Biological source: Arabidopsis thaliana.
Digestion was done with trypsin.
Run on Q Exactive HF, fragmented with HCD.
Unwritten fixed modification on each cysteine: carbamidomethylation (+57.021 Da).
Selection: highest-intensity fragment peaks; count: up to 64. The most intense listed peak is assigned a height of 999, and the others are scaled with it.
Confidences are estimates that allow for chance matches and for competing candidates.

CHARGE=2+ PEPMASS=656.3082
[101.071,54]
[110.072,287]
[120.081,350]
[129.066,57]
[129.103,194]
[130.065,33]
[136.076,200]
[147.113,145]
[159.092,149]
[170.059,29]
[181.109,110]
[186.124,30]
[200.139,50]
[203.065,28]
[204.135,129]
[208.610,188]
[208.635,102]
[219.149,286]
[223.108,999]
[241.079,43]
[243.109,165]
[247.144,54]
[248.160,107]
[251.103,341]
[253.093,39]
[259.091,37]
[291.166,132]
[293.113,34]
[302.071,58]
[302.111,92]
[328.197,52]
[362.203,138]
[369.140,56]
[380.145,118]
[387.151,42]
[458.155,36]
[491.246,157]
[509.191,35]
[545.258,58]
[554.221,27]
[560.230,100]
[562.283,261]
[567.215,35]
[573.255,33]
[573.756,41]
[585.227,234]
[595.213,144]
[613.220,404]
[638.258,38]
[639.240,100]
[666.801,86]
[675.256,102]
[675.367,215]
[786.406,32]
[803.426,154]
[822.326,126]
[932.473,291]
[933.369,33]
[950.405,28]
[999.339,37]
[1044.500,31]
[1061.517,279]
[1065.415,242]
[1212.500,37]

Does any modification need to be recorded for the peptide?
No modification to report.

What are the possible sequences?
#1 SYEEQLAEASGK | secure, 99%

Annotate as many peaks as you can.
147.113 is y1 | 204.135 is y2 | 291.166 is y3 | 362.203 is y4 | 491.246 is y5 | 562.283 is y6 | 675.367 is y7 | 803.426 is y8 | 932.473 is y9 | 1061.517 is y10 | 251.103 is b2 | 380.145 is b3 | 509.191 is b4 | 950.405 is b8 | 129.103 is y1-H2O | 186.124 is y2-H2O | 545.258 is y6-NH3 | 786.406 is y8-NH3 | 223.108 is a2 | 259.091 is EE internal | 293.113 is YE internal | 369.140 is EEQ-H2O internal | 387.151 is EEQ internal | 101.071 is imm. Q | 136.076 is imm. Y

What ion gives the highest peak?
The ion at m/z 223.108 is a2, corresponding to the first 2 residues (SY), charge 1+, minus CO.

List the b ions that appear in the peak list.
b2, b3, b4 and b8.